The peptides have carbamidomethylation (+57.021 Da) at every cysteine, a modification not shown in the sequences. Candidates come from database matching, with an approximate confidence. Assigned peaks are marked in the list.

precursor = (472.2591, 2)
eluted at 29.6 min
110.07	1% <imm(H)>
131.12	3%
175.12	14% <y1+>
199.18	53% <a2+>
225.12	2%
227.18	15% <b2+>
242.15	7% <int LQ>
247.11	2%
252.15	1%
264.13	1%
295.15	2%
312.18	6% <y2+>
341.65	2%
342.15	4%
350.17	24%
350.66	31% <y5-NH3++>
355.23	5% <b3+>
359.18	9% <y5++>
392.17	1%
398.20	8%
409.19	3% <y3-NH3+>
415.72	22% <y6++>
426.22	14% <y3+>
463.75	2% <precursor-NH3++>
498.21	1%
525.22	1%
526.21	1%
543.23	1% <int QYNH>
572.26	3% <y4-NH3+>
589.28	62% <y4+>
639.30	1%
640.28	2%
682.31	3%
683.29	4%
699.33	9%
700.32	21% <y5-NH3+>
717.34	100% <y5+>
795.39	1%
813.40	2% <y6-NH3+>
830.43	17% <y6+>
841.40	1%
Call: LLQYNHR [confident, 99%]
Chemical formula: C42H66N14O11; Error: +0.1 ppm; Explained intensity: 84%; Cleavages seen: 6 of 6; Protein: Galectin-3 (LGALS3, P17931); Residues: 218-224; Protein's organism: Homo sapiens; Residues whose order the peaks leave open: none

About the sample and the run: Sample organism: Homo sapiens. Dissociation method: HCD.